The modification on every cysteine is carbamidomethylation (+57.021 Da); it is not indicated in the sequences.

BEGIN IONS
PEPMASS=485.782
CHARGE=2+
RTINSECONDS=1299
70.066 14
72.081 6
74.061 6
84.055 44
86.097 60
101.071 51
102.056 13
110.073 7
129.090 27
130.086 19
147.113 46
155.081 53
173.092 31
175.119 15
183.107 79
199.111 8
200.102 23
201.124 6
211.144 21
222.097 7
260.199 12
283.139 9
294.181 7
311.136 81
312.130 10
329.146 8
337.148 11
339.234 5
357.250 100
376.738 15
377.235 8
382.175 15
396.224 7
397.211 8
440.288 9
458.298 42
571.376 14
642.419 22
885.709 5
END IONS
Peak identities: y1 +K = 147.11; y2 +I = 260.20; y3 +P = 357.25; y4 +T = 458.30; y5 +L = 571.38; y6 +A = 642.42; b3 +EAQ = 329.15; y1-NH3 = 130.09; y4-H2O = 440.29; y7-H2O²⁺ = 376.74; b3-H2O = 311.14; b4-H2O = 382.18; a1 = 102.06; a2 = 173.09; int(AQ) = 200.10; int(PI) = 211.14; immonium P = 70.07; immonium T = 74.06; immonium L/I = 86.10; immonium Q = 101.07
Best hit: EAQALTPIK
Estimated confidence: 99%
Elemental formula: C43H75N11O14; Calculated mass: 969.5495 Da; Explained intensity: 65%; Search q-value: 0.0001; From protein: NADP-dependent glyceraldehyde-3-phosphate dehydrogenase (gapN, A0A0H2ZNN4); Position in protein: 344-352

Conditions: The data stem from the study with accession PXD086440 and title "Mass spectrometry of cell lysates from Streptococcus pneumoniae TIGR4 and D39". The study's record names Streptococcus pneumoniae TIGR4 and Streptococcus pneumoniae D39. Sample conditions: strain: TIGR4; genotype: wild type; material: cell lysate; extract: size-exclusion fractions 4-5, >10 kDa, SDS-PAGE band. For digestion, trypsin was used. The spectra were recorded on Q Exactive HF.